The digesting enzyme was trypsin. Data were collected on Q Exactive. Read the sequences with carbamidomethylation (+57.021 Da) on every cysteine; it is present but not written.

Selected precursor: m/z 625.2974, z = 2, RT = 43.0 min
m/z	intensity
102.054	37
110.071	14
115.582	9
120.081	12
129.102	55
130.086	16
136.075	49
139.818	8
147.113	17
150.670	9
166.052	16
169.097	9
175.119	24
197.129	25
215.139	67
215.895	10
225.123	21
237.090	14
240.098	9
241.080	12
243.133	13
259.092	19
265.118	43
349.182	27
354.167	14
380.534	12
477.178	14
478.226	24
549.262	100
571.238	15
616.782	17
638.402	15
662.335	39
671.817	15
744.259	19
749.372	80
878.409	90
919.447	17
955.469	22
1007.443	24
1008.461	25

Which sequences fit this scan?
{"ELEESIAESSR": "99%"}

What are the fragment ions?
[(102.054, "a1"), (175.119, "y1"), (215.139, "a2"), (225.123, "b2-H2O"), (241.080, "int. EE-H2O"), (243.133, "b2"), (259.092, "int. EE"), (349.182, "y3"), (354.167, "b3-H2O"), (478.226, "y4"), (549.262, "y5"), (616.782, "p-NH3²⁺"), (662.335, "y6"), (749.372, "y7"), (878.409, "y8")]

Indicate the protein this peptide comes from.
FI19406p1 (Dmel\CG9861, Q9W1S3), residues 766 to 776 (shared; other genes: 1).

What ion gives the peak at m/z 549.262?
The m/z 549.262 peak is y5, meaning the last 5 residues (AESSR), charge 1+.

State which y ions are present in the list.
y1, y3, y4, y5, y6, y7 and y8.